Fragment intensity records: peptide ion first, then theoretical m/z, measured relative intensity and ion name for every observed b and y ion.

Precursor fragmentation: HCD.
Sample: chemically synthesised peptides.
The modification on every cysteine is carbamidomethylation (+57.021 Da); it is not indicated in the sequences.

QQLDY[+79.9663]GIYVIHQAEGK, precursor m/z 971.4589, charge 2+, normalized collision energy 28
mz[1044.547]=100.0 (y_9)
mz[669.331]=99.0 (y_6)
mz[782.416]=90.0 (y_7)
mz[1214.653]=63.0 (y_11)
mz[532.273]=37.0 (y_5)
mz[404.214]=31.0 (y_4)
mz[1572.709]=27.0 (y_13)
mz[843.400]=26.0 (y_14++)
mz[257.124]=25.0 (b_2)
mz[204.134]=23.0 (y_2)
mz[729.345]=23.0 (y_12++)
mz[1457.682]=21.0 (y_12)
mz[786.858]=18.0 (y_13++)
mz[1685.793]=18.0 (y_14)
mz[1157.631]=17.0 (y_10)
mz[333.177]=9.0 (y_3)
mz[370.208]=8.0 (b_3)
mz[898.406]=8.0 (b_15++)
mz[147.113]=7.0 (y_1)
mz[607.830]=5.0 (y_11++)

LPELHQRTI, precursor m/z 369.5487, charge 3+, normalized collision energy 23
mz[497.277]=100.0 (y_8++)
mz[517.309]=6.0 (y_4)
mz[384.230]=5.0 (y_6++)
mz[448.751]=5.0 (y_7++)
mz[654.368]=5.0 (y_5)
mz[767.452]=5.0 (y_6)
mz[327.688]=2.0 (y_5++)
mz[340.187]=2.0 (b_3)
mz[488.272]=2.0 (b_8++)
mz[896.495]=2.0 (y_7)
mz[132.102]=1.0 (y_1)
mz[389.251]=1.0 (y_3)

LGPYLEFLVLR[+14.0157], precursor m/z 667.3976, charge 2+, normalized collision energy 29
mz[582.345]=100.0 (y_9++)
mz[790.482]=91.0 (y_6)
mz[903.566]=74.0 (y_7)
mz[661.440]=51.0 (y_5)
mz[1066.630]=27.0 (y_8)
mz[514.371]=18.0 (y_4)
mz[431.229]=16.0 (b_4)
mz[610.856]=15.0 (y_10++)
mz[401.287]=13.0 (y_3)
mz[189.135]=9.0 (y_1)
mz[302.219]=9.0 (y_2)
mz[544.313]=9.0 (b_5)
mz[1220.704]=8.0 (y_10)
mz[268.166]=7.0 (b_3)
mz[1163.682]=6.0 (y_9)
mz[171.113]=4.0 (b_2)
mz[673.356]=3.0 (b_6)
mz[820.424]=3.0 (b_7)

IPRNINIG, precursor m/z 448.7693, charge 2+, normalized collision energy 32
mz[708.415]=100.0 (b_6)
mz[783.447]=31.0 (y_7)
mz[594.372]=23.0 (b_5)
mz[354.711]=14.0 (b_6++)
mz[481.288]=14.0 (b_4)
mz[189.123]=12.0 (y_2)
mz[297.690]=3.0 (b_5++)
mz[686.394]=3.0 (y_6)
mz[241.148]=2.0 (b_4++)
mz[367.245]=2.0 (b_3)
mz[211.144]=1.0 (b_2)

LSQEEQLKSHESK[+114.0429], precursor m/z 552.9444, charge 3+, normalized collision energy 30
mz[772.371]=100.0 (y_12++)
mz[728.855]=24.0 (y_11++)
mz[664.826]=18.0 (y_10++)
mz[201.123]=16.0 (b_2)
mz[348.188]=9.0 (y_2)
mz[701.321]=9.0 (y_5)
mz[261.156]=8.0 (y_1)
mz[829.416]=6.0 (y_6)
mz[600.304]=5.0 (y_9++)
mz[942.500]=4.0 (y_7)
mz[587.267]=3.0 (b_5)
mz[655.323]=3.0 (b_11++)
mz[477.230]=2.0 (y_3)
mz[535.783]=2.0 (y_8++)
mz[614.289]=2.0 (y_4)
mz[698.839]=2.0 (b_12++)
mz[1070.559]=2.0 (y_8)
mz[1199.601]=2.0 (y_9)
mz[458.225]=1.0 (b_4)
mz[1328.644]=1.0 (y_10)

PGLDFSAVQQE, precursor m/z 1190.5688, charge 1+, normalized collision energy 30
mz[383.193]=100.0 (b_4)
mz[688.330]=54.0 (b_7)
mz[787.398]=44.0 (b_8)
mz[530.261]=37.0 (b_5)
mz[915.457]=32.0 (b_9)
mz[617.293]=20.0 (b_6)
mz[268.166]=18.0 (b_3)
mz[155.081]=12.0 (b_2)
mz[1043.516]=12.0 (b_10)
mz[276.119]=8.0 (y_2)
mz[404.178]=8.0 (y_3)
mz[148.060]=4.0 (y_1)

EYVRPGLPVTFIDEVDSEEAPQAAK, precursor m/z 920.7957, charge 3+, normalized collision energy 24
mz[514.298]=100.0 (y_5)
mz[1045.480]=92.0 (y_10)
mz[815.441]=43.0 (b_7)
mz[930.453]=40.0 (y_9)
mz[808.920]=39.0 (b_14++)
mz[585.336]=38.0 (y_6)
mz[714.378]=35.0 (y_7)
mz[1388.618]=29.0 (y_13)
mz[1144.548]=27.0 (y_11)
mz[1011.562]=24.0 (b_9)
mz[1259.678]=24.0 (b_11)
mz[843.421]=23.0 (y_8)
mz[858.454]=21.0 (b_15++)
mz[630.343]=20.0 (b_11++)
mz[218.150]=17.0 (y_2)
mz[1112.610]=17.0 (b_10)
mz[289.187]=16.0 (y_3)
mz[548.283]=16.0 (b_4)
mz[1124.044]=15.0 (b_20++)
mz[686.885]=14.0 (b_12++)
mz[744.398]=14.0 (b_13++)
mz[147.113]=12.0 (y_1)
mz[556.809]=12.0 (b_10++)
mz[1372.762]=12.0 (b_12)
mz[915.967]=10.0 (b_16++)
mz[1088.526]=10.0 (b_19++)
mz[1273.591]=9.0 (y_12)
mz[959.483]=7.0 (b_17++)
mz[1024.005]=7.0 (b_18++)
mz[1501.702]=7.0 (y_14)
mz[293.113]=5.0 (b_2)
mz[973.473]=5.0 (y_18++)
mz[1616.832]=5.0 (b_14)
mz[417.246]=4.0 (y_4)
mz[456.751]=4.0 (b_8++)
mz[1272.119]=4.0 (b_23++)
mz[1487.789]=4.0 (b_13)
mz[506.285]=3.0 (b_9++)
mz[1107.052]=3.0 (y_21++)
mz[1715.900]=3.0 (b_15)
mz[392.182]=2.0 (b_3)
mz[751.354]=2.0 (y_14++)
mz[1307.637]=2.0 (b_24++)
mz[1648.770]=2.0 (y_15)
mz[465.730]=1.0 (y_9++)
mz[572.778]=1.0 (y_11++)
mz[637.299]=1.0 (y_12++)
mz[694.812]=1.0 (y_13++)
mz[824.889]=1.0 (y_15++)
mz[1185.103]=1.0 (y_22++)
mz[1234.637]=1.0 (y_23++)
mz[1830.927]=1.0 (b_16)

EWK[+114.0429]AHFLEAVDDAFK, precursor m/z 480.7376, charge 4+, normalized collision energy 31
mz[595.272]=100.0 (y_5)
mz[480.245]=34.0 (y_4)
mz[294.181]=23.0 (y_2)
mz[365.218]=22.0 (y_3)
mz[147.113]=17.0 (y_1)
mz[578.283]=13.0 (b_8++)
mz[613.801]=10.0 (b_9++)
mz[694.341]=10.0 (y_6)
mz[513.761]=7.0 (b_7++)
mz[316.129]=3.0 (b_2)
mz[347.674]=3.0 (y_6++)
mz[765.378]=3.0 (y_7)
mz[766.363]=3.0 (b_5)
mz[457.219]=2.0 (b_6++)
mz[558.267]=2.0 (b_3)
mz[1026.516]=2.0 (b_7)
mz[1226.595]=2.0 (b_9)

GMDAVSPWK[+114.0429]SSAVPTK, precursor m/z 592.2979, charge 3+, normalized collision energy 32
mz[345.213]=100.0 (y_3)
mz[607.830]=72.0 (y_10++)
mz[689.383]=40.0 (y_7)
mz[304.096]=31.0 (b_3)
mz[651.346]=31.0 (y_11++)
mz[189.069]=23.0 (b_2)
mz[147.113]=19.0 (y_1)
mz[931.521]=16.0 (y_8)
mz[1214.653]=16.0 (y_10)
mz[559.304]=14.0 (y_9++)
mz[602.351]=13.0 (y_6)
mz[375.133]=11.0 (b_4)
mz[1301.685]=11.0 (y_11)
mz[248.160]=10.0 (y_2)
mz[515.319]=10.0 (y_5)
mz[444.282]=9.0 (y_4)
mz[1117.600]=9.0 (y_9)
mz[466.264]=5.0 (y_8++)
mz[793.912]=5.0 (y_14++)
mz[474.202]=3.0 (b_5)
mz[736.399]=3.0 (y_13++)

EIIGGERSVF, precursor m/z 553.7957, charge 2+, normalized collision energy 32
mz[751.373]=100.0 (y_7)
mz[864.457]=62.0 (y_8)
mz[243.134]=24.0 (b_2)
mz[694.352]=18.0 (y_6)
mz[166.086]=14.0 (y_1)
mz[432.732]=4.0 (y_8++)
mz[508.288]=4.0 (y_4)
mz[637.330]=3.0 (y_5)
mz[941.505]=3.0 (b_9)
mz[842.437]=2.0 (b_8)

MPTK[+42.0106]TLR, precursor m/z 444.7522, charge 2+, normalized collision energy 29
mz[379.232]=100.0 (y_6++)
mz[757.457]=64.0 (y_6)
mz[660.404]=49.0 (y_5)
mz[559.356]=15.0 (y_4)
mz[389.251]=11.0 (y_3)
mz[175.119]=6.0 (y_1)
mz[229.101]=3.0 (b_2)
mz[288.203]=2.0 (y_2)
mz[330.148]=2.0 (b_3)

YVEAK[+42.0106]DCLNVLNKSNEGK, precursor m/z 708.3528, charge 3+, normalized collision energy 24
mz[930.960]=100.0 (y_16++)
mz[866.438]=38.0 (y_15++)
mz[263.139]=31.0 (b_2)
mz[745.867]=24.0 (y_13++)
mz[830.920]=21.0 (y_14++)
mz[392.182]=8.0 (b_3)
mz[688.354]=7.0 (y_12++)
mz[980.494]=7.0 (y_17++)
mz[204.134]=4.0 (y_2)
mz[463.219]=4.0 (b_4)
mz[776.390]=4.0 (y_7)
mz[889.474]=4.0 (y_8)
mz[534.252]=3.0 (y_5)
mz[633.324]=3.0 (b_5)
mz[551.796]=2.0 (y_10++)
mz[662.347]=2.0 (y_6)
mz[988.542]=2.0 (y_9)
mz[1102.585]=2.0 (y_10)
mz[445.241]=1.0 (y_8++)
mz[447.220]=1.0 (y_4)
mz[494.775]=1.0 (y_9++)
mz[608.338]=1.0 (y_11++)
mz[1375.700]=1.0 (y_12)